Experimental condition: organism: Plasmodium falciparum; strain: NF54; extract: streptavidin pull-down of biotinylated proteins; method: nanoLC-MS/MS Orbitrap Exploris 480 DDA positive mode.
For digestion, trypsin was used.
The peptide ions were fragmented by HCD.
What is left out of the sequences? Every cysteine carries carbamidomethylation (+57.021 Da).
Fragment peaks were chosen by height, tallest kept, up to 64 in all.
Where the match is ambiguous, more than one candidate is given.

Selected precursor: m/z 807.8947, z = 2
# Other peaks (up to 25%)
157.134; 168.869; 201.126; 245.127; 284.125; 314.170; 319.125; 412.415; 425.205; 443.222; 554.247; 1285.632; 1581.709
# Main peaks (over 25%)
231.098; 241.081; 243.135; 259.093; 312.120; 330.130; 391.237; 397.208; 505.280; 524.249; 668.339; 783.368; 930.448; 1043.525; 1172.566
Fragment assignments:
ion	m/z
y8	1043.525
y7	930.448
y3	391.237
y9	1172.566
b2	259.093
b3	330.130
b3-H2O	312.120
int(LE)	243.135
a2	231.098
y6	783.368
b2-H2O	241.081
y4	505.280
y5	668.339
b4	443.222
y10	1285.632
int(PF)	245.127
b5-H2O	554.247
b4-H2O	425.205
int(EAL)	314.170
Assignment: EEALELFDYNPFK - 0.99
Elemental formula: C76H107N15O24
Precursor error: +8.4 ppm
Intensity explained: 83%
Measured neutral mass: 1613.775 Da